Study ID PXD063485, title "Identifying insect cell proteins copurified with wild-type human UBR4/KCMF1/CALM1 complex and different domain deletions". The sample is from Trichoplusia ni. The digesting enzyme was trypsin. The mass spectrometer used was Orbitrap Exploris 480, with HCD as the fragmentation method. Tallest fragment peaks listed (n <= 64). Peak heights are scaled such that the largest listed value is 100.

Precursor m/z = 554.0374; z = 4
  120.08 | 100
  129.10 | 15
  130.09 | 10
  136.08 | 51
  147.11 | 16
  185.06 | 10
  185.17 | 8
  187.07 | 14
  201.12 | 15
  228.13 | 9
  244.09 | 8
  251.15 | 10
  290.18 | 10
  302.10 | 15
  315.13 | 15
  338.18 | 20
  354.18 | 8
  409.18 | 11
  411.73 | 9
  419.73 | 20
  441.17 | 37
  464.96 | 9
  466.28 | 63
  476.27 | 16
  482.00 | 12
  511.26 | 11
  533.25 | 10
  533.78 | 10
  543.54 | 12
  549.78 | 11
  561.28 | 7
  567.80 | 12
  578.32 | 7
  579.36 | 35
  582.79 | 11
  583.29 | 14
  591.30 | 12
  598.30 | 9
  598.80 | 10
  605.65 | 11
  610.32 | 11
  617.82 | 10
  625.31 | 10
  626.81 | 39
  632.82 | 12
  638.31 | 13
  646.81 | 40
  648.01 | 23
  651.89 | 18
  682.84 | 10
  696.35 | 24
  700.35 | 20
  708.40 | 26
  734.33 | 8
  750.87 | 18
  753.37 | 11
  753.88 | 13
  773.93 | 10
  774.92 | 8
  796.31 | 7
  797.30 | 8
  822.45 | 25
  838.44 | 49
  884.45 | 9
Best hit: [Carbamyl]-DLHEEELRVQVNEIYRK, highly likely
PTMs: carbamylation on the N-terminus | Monoisotopic mass: 2212.1236 Da | Precursor mass error: -1.4 ppm | Organism: Trichoplusia ni | Neutral mass: 2212.120 Da
Interpreted peaks: 466.28 -> y3; 136.08 -> immonium Y; 646.81 -> b10++; 579.36 -> y4; 708.40 -> y5; 822.45 -> y6; 696.35 -> b11++; 648.01 -> y15+++; 147.11 -> y1; 129.10 -> y1-H2O; 583.29 -> b14+++; 753.88 -> b12++ isotope; 638.31 -> b10-NH3++; 582.79 -> b9++; 549.78 -> precursor-NH3++++; 409.18 -> b3; 753.37 -> b12++; 533.25 -> b8++; 290.18 -> y4++; 773.93 -> y12++; 130.09 -> y1-NH3; 411.73 -> y6++; 796.31 -> b6